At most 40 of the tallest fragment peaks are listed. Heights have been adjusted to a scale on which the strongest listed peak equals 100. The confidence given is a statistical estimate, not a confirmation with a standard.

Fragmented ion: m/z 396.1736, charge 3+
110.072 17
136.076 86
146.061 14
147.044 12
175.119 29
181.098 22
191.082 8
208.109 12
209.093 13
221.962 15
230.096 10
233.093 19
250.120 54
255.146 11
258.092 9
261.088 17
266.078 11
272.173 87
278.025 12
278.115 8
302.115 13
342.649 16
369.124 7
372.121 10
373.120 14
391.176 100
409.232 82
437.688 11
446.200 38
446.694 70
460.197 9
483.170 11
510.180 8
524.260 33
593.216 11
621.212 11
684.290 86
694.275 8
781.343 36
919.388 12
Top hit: NYQPC(cam)DHPR [almost certain]
Chemical formula: C49H71N17O16S; Calculated mass: 1185.4985 Da; Precursor mass error: +0.4 ppm; Explained intensity: 77%; Protein: Histone-lysine N-methyltransferase EZH2 (EZH2, Q15910); Protein positions: 519-527; Neutral mass: 1185.499 Da; Peptide ends: one end was not made by the enzyme; Order not fixed by the main ion series: N1-Y2
Fragment matches:
Imm-H 110.072
Imm-Y 136.076
y1 175.119
internal PC(cam)-CO 230.096
a2 250.120
y2-NH3 255.146
internal PC(cam) 258.092
b2-NH3 261.088
y2 272.173
b2 278.115
y5++ 342.649
internal PC(cam)D 373.120
y6++ 391.176
y3 409.232
y7-H2O++ 446.200
y7-NH3++ 446.694
internal PC(cam)DH 510.180
y4 524.260
y5 684.290
y6 781.343

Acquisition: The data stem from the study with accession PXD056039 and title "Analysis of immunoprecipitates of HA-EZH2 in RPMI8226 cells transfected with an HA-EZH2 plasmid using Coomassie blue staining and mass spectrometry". The sample was taken from Homo sapiens. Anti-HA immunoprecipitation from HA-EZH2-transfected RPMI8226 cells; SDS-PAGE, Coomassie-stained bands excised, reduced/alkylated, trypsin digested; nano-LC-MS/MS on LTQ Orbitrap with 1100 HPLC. The sample: strain: RPMI8226; material: myeloma cell line immunoprecipitate; genotype: transfected with HA-EZH2 plasmid; treatment: anti-HA immunoprecipitation (bait HA-EZH2); extract: anti-HA immunoprecipitate, SDS-PAGE gel band, trypsin digest. Proteolytic enzyme: trypsin. Mass spectrometer: LTQ Orbitrap. Fragmentation method: HCD.